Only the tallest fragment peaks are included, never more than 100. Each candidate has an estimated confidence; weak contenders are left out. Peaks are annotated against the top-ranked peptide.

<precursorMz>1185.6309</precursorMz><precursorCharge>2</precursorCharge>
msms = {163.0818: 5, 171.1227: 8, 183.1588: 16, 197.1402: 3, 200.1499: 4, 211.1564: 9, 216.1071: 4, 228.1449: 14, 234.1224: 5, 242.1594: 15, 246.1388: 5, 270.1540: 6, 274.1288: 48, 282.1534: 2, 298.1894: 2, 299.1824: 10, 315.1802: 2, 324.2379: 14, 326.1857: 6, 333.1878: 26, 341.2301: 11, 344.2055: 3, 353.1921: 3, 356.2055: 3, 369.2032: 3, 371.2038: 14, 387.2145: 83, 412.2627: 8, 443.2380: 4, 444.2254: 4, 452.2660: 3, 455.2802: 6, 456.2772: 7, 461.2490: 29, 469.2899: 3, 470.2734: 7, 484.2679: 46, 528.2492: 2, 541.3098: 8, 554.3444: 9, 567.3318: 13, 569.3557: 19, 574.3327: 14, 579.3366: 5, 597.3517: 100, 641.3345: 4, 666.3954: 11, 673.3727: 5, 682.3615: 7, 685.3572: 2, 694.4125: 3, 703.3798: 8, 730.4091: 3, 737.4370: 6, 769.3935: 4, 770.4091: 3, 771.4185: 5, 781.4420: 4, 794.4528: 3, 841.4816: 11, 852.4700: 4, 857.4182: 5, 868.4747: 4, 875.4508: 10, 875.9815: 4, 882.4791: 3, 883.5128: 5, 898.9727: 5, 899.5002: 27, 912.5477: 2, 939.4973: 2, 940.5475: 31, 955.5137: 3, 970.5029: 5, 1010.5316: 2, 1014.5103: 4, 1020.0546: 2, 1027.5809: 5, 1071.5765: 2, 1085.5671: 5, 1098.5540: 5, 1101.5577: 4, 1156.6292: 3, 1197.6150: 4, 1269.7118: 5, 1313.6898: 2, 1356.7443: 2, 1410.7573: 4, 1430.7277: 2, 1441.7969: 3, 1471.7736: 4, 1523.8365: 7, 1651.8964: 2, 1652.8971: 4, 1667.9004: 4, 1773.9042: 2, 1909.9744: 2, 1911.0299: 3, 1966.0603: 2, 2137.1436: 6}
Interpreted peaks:
216.1071	y3-18
242.1594	internal LQ
274.1288	b2
299.1824	internal QVA
315.1802	y4-18
324.2379	internal LPI
333.1878	y4
341.2301	internal LQV
344.2055	internal PFV
353.1921	internal ELQ-18
356.2055	internal QVAG
369.2032	b3-18
371.2038	internal ELQ
387.2145	b3
412.2627	internal LQVA
443.2380	y5-18
444.2254	y5-17
455.2802	internal PIPF
461.2490	y5
470.2734	internal VELQ
484.2679	b4
554.3444	internal PIPFV
567.3318	internal PVELQ
569.3557	a5
574.3327	y6
579.3366	b5-18
597.3517	b5
666.3954	internal PVELQV
673.3727	internal PFVSEL
685.3572	y7-18
694.4125	b6
703.3798	y7
841.4816	b7
882.4791	y9-17
899.5002	y9
912.5477	a8
940.5475	b8
1014.5103	y10
1027.5809	b9
1101.5577	y11
1156.6292	b10
1197.6150	y12-17
1269.7118	b11
1356.7443	b12
1430.7277	y14
1471.7736	b13
1667.9004	b15
1773.9042	y17
1909.9744	b17
1966.0603	y19-18
2137.1436	b19
Leading candidate: SWLPIPFVSELSDPVELQVAGS 99%
Modified residues: none
Monoisotopic mass: 2369.2155 Da
Cleavages seen: 17 of 21
Residues the ladder does not order: S1-W2, P14-V15, A20-S22

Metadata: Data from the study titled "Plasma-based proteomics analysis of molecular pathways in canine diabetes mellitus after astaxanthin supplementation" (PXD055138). Species of origin: Canis lupus familiaris. Experimental condition: material: blood plasma (pooled within group); health: diabetes mellitus; time: day 0; method: nano-LC C18, positive mode, Q-TOF compact, label-free. Digestion enzyme: trypsin.